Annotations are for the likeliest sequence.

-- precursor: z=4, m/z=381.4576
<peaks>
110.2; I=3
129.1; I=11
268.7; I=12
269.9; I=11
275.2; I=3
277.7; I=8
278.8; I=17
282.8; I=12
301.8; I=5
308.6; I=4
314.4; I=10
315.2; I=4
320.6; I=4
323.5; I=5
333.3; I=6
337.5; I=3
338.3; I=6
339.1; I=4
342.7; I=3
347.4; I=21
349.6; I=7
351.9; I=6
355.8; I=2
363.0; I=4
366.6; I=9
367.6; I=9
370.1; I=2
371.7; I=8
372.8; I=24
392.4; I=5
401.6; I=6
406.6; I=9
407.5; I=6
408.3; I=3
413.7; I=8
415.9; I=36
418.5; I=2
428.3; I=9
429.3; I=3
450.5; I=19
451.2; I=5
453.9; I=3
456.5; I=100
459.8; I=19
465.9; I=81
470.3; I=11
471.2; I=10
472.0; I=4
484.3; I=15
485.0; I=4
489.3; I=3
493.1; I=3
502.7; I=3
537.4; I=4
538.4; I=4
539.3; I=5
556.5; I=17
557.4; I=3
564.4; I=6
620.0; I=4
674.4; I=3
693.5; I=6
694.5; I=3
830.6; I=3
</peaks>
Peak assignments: 110.2: imm(H); 129.1: a2 or y1-H2O; 277.7: y7+++ or b7+++; 278.8: y5++; 282.8: b5++; 347.4: y6++ or b6++; 366.6: y9+++; 415.9: y7++ or b7++; 456.5: y11+++; 459.8: b12+++; 484.3: b8++; 556.5: y5; 557.4: y5 isotope; 564.4: b5
Best match: GVNRHEHHPRVGK 99%
Modifications: none; Chemical formula: C64H103N27O17; Calculated monoisotopic mass: 1521.8025 Da; Error: -0.8 ppm; Explained intensity: 43%; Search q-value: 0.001; Protein: beta-galactosidase (Os01g0952600, A0A0P0VD52); Location: 410-422

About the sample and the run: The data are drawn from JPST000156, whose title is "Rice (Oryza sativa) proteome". Organism(s): Oryza sativa. Recorded for this sample: material: undifferentiated cultured cells; extract: tryptic digest. The sample was digested using trypsin. Source instrument: LTQ Orbitrap. Fragment m/z values are accurate only to about 0.5.